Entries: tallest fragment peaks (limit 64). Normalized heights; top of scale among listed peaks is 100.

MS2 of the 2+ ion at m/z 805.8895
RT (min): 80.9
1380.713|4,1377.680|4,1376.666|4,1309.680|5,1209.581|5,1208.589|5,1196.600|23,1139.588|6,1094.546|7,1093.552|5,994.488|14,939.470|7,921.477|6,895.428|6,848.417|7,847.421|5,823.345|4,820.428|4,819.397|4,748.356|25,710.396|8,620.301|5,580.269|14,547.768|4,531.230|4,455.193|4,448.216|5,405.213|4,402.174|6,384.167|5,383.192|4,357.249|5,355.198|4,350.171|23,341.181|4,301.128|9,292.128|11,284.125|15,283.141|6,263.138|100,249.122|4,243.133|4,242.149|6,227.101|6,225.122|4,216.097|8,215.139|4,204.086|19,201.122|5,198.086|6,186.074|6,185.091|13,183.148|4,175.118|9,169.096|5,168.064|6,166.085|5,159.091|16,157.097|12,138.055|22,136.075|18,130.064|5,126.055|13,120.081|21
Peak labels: 175.118 -> y1 | 620.301 -> y4 | 748.356 -> y5 | 847.421 -> y6 | 994.488 -> y7 | 1093.552 -> y8 | 1208.589 -> y9 | 1376.666 -> y11 | 120.081 -> immonium F | 159.091 -> immonium W | 1377.680 -> y11 iso1
Match: FSPADVFVQWMQR
Confidence: 0.98
Runners-up: none close
Explained intensity: 19%
Bonds covered: 8 of 12
Order not fixed by the main ion series: F1-S2, P3-A4, W10-Q12

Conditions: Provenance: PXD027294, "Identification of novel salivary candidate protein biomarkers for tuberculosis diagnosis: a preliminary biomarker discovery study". Organism: Homo sapiens. Salivary proteins methanol/chloroform precipitated, FASP trypsin digestion, C18 desalting; nanoLC C18 (60 min 6-40% acetonitrile gradient) on Q Exactive Orbitrap, top-10 data-dependent acquisition, positive mode. Experimental condition: material: saliva. Proteolysis: trypsin. Fragment spectra were generated by HCD and measured on Q Exactive.